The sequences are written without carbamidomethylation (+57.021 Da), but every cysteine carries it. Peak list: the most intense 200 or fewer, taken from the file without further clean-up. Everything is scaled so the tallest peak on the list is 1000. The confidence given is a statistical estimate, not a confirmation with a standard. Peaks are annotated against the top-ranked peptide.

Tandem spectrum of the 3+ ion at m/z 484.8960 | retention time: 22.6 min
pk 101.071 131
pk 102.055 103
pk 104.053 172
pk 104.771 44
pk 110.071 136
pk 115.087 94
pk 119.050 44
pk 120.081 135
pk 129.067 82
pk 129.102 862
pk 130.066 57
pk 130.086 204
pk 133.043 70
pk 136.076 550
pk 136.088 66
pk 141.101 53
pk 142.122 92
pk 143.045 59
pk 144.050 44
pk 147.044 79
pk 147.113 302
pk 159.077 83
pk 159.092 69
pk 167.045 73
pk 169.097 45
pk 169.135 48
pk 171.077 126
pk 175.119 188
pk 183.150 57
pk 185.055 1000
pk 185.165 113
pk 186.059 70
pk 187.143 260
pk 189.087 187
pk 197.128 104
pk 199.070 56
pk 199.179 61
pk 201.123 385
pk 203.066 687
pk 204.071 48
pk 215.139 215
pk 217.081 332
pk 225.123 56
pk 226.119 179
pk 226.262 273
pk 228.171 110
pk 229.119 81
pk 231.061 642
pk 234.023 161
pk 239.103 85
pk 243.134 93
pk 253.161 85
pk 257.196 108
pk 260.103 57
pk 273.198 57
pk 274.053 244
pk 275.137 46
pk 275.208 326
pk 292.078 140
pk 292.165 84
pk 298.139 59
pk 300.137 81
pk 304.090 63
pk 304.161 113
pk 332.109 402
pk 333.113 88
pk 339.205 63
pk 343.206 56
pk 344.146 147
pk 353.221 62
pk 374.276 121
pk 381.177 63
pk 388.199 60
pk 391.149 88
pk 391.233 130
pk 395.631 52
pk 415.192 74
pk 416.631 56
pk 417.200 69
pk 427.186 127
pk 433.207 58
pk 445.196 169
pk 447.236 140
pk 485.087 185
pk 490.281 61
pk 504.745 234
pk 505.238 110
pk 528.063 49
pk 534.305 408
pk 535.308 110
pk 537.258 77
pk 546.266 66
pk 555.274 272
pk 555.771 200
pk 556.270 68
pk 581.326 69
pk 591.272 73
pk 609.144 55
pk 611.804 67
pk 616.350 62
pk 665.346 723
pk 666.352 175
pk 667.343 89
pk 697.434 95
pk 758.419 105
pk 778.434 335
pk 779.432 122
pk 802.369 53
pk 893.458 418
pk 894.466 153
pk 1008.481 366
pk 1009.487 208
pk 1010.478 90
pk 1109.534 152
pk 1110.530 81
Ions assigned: 104.05 Imm-M, 129.10 y(1)-H2O, 130.09 y(1)-NH3, 133.04 Imm-C(cam), 147.11 y(1), 203.07 a(2), 204.07 a(2) isotope, 231.06 b(2), 257.20 y(2)-H2O, 275.21 y(2), 332.11 internal TDD, 333.11 internal TDD isotope, 344.15 b(3), 374.28 y(3), 388.20 internal CVK, 391.15 internal MCV, 417.20 a(4), 427.19 b(4)-H2O, 445.20 b(4), 447.24 y(7)^2+, 504.75 y(8)^2+, 534.31 y(4), 535.31 y(4) isotope, 546.27 y(9)-H2O^2+, 555.27 y(9)^2+, 555.77 y(9)^2+ isotope, 556.27 y(9)^2+ 2nd isotope, 611.80 y(10)^2+, 665.35 y(5), 666.35 y(5) isotope, 778.43 y(6), 779.43 y(6) isotope, 893.46 y(7), 894.47 y(7) isotope, 1008.48 y(8), 1009.49 y(8) isotope, 1109.53 y(9), 1110.53 y(9) isotope
Proposed peptide: DDLTDDIMCVKK
Certainty: confident, 99%
Mods: only the fixed ones
Elemental formula: C59H101N15O23S2
Monoisotopic mass: 1451.6636 Da
Error: +1.8 ppm
Explained intensity: 50%
Bonds covered: 10 of 11
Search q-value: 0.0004
Protein: Alpha-lactalbumin (LALBA, P00711)
Residues: 102-113
Organism: Bos taurus
Termini: one end was not made by the enzyme
Residues the ladder does not order: none

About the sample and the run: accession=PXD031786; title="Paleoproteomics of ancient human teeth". organism=Homo sapiens. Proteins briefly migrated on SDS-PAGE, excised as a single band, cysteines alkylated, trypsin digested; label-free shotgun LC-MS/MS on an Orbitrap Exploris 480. Sample conditions: material: ancient tooth. Digestion: trypsin. Acquisition instrument: Orbitrap Exploris 480.